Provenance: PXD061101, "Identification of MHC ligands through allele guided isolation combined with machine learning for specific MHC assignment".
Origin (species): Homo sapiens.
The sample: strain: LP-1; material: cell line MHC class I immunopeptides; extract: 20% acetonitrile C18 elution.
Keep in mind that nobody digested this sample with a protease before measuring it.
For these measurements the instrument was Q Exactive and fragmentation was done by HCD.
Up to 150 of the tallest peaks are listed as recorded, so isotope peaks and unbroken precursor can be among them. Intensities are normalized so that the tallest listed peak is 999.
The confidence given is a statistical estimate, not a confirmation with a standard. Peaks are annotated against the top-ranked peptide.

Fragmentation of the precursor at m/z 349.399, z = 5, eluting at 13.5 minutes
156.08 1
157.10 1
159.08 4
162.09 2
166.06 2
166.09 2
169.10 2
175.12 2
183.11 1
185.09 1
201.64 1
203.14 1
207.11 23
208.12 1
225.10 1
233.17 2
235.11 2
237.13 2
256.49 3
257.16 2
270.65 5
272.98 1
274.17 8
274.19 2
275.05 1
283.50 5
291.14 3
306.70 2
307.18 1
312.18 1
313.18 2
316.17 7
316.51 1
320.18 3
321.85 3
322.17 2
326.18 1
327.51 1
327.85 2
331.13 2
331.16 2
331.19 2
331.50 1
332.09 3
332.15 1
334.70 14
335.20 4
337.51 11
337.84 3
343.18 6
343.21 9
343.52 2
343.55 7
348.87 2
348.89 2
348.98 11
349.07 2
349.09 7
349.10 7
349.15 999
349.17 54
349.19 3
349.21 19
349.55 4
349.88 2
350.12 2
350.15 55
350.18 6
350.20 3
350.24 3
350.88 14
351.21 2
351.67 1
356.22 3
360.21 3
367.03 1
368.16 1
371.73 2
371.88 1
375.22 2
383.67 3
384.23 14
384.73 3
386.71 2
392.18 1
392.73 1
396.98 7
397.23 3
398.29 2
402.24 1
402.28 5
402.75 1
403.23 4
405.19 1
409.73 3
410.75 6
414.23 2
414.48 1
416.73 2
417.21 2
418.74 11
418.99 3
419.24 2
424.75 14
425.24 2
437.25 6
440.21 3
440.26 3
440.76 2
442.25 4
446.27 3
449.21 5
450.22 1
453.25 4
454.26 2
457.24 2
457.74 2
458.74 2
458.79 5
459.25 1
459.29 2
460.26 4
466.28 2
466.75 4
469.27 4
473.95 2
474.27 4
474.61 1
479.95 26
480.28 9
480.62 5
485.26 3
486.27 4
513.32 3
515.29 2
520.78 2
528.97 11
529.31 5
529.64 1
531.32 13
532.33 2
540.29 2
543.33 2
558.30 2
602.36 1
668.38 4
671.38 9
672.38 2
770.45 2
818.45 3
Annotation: 159.08 is b2; 201.64 is y3++; 256.49 is y6+++; 257.16 is y4-H2O++; 326.18 is b9+++; 334.70 is y5++; 335.20 is y5++ iso1; 375.22 is y6-H2O++; 384.23 is y6++; 384.73 is y6++ iso1; 398.29 is internal IRK; 402.28 is y3; 442.25 is y11+++; 479.95 is y12+++; 480.28 is y12+++ iso1; 480.62 is y12+++ iso2; 485.26 is y8++; 513.32 is y4-H2O; 520.78 is y9++; 528.97 is y13+++; 529.31 is y13+++ iso1; 529.64 is y13+++ iso2; 531.32 is y4; 532.33 is y4 iso1; 558.30 is b5-NH3; 668.38 is y5
Likeliest peptide: ASFIRKASDVHEVRK
Assignment confidence: 99%
Mods: none; Formula: C76H127N25O22; Explained intensity: 9%; Cleavages seen: 9 of 14; Protein match: Pyruvate kinase PKM (PKM, P14618); Protein's organism: Homo sapiens; Order taken from the database: A1-S2, R5-K6, S8-D9, V13-K15